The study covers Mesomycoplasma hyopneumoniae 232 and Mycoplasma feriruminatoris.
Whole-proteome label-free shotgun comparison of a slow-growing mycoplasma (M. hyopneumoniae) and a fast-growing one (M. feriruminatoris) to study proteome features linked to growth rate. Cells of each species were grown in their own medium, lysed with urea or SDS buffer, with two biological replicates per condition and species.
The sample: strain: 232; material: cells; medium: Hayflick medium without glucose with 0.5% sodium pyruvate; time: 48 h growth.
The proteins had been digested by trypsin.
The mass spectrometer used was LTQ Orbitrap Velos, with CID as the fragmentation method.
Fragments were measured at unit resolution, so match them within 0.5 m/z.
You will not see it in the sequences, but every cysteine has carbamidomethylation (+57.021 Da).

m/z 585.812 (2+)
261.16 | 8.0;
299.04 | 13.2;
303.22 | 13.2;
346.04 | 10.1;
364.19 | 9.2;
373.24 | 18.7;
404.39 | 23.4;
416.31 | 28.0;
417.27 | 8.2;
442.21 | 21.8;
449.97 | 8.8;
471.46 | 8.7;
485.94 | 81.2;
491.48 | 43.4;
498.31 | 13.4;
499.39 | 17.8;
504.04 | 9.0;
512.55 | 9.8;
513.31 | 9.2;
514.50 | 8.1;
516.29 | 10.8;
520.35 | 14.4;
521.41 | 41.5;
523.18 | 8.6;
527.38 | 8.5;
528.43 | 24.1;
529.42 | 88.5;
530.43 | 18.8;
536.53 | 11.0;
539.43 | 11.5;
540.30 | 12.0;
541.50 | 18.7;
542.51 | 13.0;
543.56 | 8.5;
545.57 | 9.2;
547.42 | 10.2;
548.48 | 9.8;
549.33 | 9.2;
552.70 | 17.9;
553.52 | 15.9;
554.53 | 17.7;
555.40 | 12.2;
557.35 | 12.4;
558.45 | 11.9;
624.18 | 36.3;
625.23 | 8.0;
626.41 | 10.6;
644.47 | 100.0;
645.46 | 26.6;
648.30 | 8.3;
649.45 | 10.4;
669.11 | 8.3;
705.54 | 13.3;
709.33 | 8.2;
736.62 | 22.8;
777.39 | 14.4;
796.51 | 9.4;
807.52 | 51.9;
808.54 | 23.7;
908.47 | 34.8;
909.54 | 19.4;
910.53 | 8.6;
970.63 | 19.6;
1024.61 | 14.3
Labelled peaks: [(644.47, "y5"), (529.42, "y4"), (485.94, "y7^2"), (807.52, "y6"), (521.41, "y8^2"), (624.18, "b5-H2O"), (416.31, "y3"), (645.46, "y5 iso1"), (808.54, "y6 iso1"), (404.39, "y6^2"), (970.63, "y7"), (530.43, "y4 iso1"), (1024.61, "b8 or y8-NH3"), (303.22, "y2"), (626.41, "y5-H2O"), (364.19, "b3"), (417.27, "y3 iso1"), (625.23, "b5-H2O iso1")]
Top candidate: EAYYDIIRK
Confidence in the match: firm
Next best: none found
Mods: none
Molecular formula: C54H83N13O16
Explained intensity: 49%
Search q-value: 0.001
Protein: Thioredoxin domain-containing protein (mhp009, Q602E1)
Protein positions: 501-509
Taxon: Mesomycoplasma hyopneumoniae
Neutral mass: 1169.609 Da
Order not shown by the fragments: R8-K9